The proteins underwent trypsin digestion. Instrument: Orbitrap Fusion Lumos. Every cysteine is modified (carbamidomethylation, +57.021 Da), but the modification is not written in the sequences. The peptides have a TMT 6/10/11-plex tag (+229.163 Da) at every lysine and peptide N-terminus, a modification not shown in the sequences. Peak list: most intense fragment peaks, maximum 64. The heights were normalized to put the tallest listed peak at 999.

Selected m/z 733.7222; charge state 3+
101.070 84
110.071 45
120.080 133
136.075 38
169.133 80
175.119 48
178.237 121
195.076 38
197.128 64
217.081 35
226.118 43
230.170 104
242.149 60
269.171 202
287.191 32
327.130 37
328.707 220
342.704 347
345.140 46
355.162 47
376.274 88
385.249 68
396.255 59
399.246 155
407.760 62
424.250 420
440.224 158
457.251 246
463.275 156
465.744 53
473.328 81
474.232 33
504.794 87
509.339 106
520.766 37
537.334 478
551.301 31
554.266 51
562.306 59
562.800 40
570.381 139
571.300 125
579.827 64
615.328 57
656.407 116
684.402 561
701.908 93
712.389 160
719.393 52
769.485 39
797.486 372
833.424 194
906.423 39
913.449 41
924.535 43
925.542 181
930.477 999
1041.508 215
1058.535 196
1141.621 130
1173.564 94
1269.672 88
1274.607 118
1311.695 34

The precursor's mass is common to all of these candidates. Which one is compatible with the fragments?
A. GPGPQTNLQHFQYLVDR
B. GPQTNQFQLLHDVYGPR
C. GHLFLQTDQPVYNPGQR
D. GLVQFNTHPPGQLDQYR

Option C. Matched b and y ion counts: 2 for A, 2 for B, 20 for C and 3 for D.

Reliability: very high
Assigned peaks: 101.070 Imm-Q, 110.071 Imm-H, 120.080 Imm-F, 136.075 Imm-Y, 169.133 int. PV-CO, 175.119 y1, 197.128 int. PV, 217.081 int. TD, 226.118 int. QP, 230.170 tag ion, 242.149 int. LQ, 269.171 b3(2+), 287.191 b1, 327.130 int. QTD-H2O, 342.704 b4(2+), 345.140 int. QTD, 396.255 a2, 399.246 b5(2+), 424.250 b2, 440.224 y4-NH3, 457.251 y4, 463.275 b6(2+), 465.744 y8(2+), 474.232 int. PVYN, 504.794 b7-H2O(2+), 509.339 a3, 537.334 b3, 554.266 y5-NH3, 562.306 b8-H2O(2+), 562.800 b8-NH3(2+), 656.407 a4, 684.402 b4, 797.486 b5, 833.424 y7, 913.449 y8-NH3, 925.542 b6, 930.477 y8, 1041.508 y9-NH3, 1058.535 y9, 1141.621 b8, 1173.564 y10, 1269.672 b9, 1274.607 y11